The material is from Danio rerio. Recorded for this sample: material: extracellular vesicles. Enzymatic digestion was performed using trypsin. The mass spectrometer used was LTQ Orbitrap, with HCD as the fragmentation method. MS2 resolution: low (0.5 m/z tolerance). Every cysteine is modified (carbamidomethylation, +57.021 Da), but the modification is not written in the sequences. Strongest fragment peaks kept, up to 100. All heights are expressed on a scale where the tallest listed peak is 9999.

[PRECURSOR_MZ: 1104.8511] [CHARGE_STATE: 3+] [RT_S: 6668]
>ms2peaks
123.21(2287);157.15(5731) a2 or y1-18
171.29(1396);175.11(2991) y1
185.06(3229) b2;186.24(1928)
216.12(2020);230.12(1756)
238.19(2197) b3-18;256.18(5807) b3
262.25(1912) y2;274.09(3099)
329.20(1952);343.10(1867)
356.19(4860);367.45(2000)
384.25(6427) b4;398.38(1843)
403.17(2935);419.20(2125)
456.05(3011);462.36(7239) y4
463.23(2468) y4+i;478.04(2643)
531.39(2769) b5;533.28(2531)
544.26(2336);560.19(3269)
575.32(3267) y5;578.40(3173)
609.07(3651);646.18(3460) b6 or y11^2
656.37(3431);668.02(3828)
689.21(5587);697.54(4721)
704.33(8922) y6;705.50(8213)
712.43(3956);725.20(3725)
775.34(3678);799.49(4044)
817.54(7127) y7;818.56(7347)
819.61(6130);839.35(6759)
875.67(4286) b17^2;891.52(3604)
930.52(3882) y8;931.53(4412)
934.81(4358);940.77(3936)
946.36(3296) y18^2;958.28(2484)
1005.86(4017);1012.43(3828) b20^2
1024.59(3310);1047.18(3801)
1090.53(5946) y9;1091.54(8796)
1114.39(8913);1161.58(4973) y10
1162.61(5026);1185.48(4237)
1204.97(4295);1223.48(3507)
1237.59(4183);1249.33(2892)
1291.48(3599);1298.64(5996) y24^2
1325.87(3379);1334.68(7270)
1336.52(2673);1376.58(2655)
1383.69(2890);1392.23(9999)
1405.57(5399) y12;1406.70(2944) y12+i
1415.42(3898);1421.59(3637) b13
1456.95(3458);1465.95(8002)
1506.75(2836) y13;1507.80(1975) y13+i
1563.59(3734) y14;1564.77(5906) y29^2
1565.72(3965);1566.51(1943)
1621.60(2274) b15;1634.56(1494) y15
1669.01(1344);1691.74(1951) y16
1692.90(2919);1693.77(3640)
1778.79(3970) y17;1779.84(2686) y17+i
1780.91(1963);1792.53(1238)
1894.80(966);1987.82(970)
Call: SPAQFDASECKEAISGAGTDEACLIEILSSR - almost certain
PTMs: only the fixed ones
Elemental formula: C137H222N38O53S2
Calculated monoisotopic mass: 3311.5286 Da
Intensity explained: 35%
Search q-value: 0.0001
Protein: Annexin (anxa11b, A0A8M1PC84)
Residues: 252-282
Species: Danio rerio
Order taken from the database: S1-P2, D6-A7, S8-A13, L28-S29